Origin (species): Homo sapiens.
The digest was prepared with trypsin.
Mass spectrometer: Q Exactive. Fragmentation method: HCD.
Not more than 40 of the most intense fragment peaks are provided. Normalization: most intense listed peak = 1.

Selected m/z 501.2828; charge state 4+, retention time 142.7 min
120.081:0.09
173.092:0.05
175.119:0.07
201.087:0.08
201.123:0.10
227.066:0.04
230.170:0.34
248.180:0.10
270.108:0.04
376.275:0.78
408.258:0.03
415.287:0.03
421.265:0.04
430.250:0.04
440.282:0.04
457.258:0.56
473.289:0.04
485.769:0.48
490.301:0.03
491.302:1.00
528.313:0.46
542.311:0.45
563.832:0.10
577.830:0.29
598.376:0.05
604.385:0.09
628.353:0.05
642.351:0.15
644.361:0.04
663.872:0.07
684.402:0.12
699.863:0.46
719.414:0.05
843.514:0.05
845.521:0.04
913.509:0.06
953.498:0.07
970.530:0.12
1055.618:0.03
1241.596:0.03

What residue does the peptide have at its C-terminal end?
The residue is lysine (K).

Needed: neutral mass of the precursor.
Evaluating 4 × (m/z − 1.00728) gives 2001.102 Da.

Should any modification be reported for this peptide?
Yep: a TMT 6/10/11-plex tag on the N-terminus and a TMT 6/10/11-plex tag on K14.

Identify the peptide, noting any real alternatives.
(+229.16)-ARPFPDGLAEDIDK(+229.16)
Match confidence: very high
Lower-ranked matches: nothing close

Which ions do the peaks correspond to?
491.302  y2
376.275  y1
457.258  b6²⁺
485.769  b7²⁺
699.863  b11²⁺
542.311  b8²⁺
230.170  intact tag
577.830  b9²⁺
642.351  b10²⁺
684.402  b4-NH3
970.530  b7
120.081  immonium F
604.385  y3
201.087  internal-AE
953.498  b7-NH3
913.509  b6
719.414  y4
173.092  internal-AE-CO
270.108  internal-PDG
440.282  b2-NH3
473.289  y2-H2O

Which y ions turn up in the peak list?
y1, y2, y3 and y4.

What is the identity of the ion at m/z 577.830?
m/z 577.830 corresponds to b9²⁺, i.e. the first 9 residues (ARPFPDGLA), charge 2+.

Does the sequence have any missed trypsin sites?
No missed sites.

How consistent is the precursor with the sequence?
+4.2 ppm, based on a calculated m/z of 501.2807.